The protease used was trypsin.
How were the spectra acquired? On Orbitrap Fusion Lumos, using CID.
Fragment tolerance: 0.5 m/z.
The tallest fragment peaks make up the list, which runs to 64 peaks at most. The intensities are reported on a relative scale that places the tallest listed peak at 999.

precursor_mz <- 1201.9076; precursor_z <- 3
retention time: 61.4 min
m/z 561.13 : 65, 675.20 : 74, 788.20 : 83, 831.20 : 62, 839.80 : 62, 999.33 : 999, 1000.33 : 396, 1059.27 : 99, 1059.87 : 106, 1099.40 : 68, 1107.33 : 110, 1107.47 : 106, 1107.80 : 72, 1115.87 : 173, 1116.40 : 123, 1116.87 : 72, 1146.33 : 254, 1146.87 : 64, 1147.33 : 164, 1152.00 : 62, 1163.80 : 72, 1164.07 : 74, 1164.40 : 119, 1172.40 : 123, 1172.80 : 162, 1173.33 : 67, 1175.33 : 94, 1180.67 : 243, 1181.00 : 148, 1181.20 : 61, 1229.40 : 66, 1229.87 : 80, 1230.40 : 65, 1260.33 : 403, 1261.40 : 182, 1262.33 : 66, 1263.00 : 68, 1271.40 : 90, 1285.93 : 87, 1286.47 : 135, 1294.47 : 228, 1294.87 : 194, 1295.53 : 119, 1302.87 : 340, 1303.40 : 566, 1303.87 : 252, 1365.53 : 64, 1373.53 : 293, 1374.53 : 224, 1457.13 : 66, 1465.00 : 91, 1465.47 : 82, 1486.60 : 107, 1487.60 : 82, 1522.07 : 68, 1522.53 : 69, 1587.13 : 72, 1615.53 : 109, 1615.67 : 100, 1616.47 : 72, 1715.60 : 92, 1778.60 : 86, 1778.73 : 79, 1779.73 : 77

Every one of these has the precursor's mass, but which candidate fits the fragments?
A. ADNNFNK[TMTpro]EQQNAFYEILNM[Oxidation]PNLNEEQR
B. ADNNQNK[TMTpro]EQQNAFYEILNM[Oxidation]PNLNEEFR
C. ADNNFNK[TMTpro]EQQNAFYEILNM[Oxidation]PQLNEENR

A
Matched fragment ions of the b and y series: 21 for A, 1 for B and 17 for C.

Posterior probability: 99%
Fragment annotation: y4 (561.13); y5 (675.20); y6 (788.20); b12^2 (839.80); y8 (999.33); y8 M+1 (1000.33); b15^2 (1059.87); b16-NH3^2 or b16-H2O^2 (1107.33); b16^2 (1115.87); y9 (1146.33); b17^2 (1172.40); b18^2 (1229.40); y10 (1260.33); y10 M+1 (1261.40); b19-NH3^2 or b19-H2O^2 (1294.47); b19^2 (1303.40); b9 (1365.53); y11 (1373.53); y11 M+1 (1374.53); b22^2 or y21^2 (1465.00); y12 (1486.60); y12 M+1 (1487.60); y13 (1615.53); b26^2 (1715.60); y14 (1778.60)